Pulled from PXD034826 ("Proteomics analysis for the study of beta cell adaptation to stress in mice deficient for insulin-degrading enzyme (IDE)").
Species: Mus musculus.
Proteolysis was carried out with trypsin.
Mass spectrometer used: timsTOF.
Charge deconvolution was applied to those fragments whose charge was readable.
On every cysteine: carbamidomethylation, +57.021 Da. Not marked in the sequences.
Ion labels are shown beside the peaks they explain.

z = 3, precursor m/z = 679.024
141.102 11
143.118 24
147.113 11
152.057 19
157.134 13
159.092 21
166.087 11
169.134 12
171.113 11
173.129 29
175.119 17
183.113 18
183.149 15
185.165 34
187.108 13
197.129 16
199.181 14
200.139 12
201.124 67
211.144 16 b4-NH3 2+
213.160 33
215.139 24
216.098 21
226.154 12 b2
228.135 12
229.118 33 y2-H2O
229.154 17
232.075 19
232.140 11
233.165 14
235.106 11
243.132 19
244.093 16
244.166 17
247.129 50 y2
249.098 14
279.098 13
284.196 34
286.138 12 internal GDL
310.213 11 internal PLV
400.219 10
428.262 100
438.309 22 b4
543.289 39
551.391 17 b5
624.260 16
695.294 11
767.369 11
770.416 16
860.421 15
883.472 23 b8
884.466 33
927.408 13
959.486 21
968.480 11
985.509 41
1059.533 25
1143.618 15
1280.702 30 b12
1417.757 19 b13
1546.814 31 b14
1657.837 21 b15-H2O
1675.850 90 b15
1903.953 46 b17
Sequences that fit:
- KPLVLCGDLNVAHEEIDL (near certain, 99%)
Modifications: only the fixed ones
Share of listed intensity explained: 30%
Cleavages seen: 10 of 17
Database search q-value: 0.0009
From protein: DNA repair nuclease/redox regulator APEX1 (Apex1, P28352)
Precursor neutral mass: 2034.050 Da
Specificity: one end was not made by the enzyme
Stretches of unproven order: K1-P2, L3-V4, C6-D8, L9-A12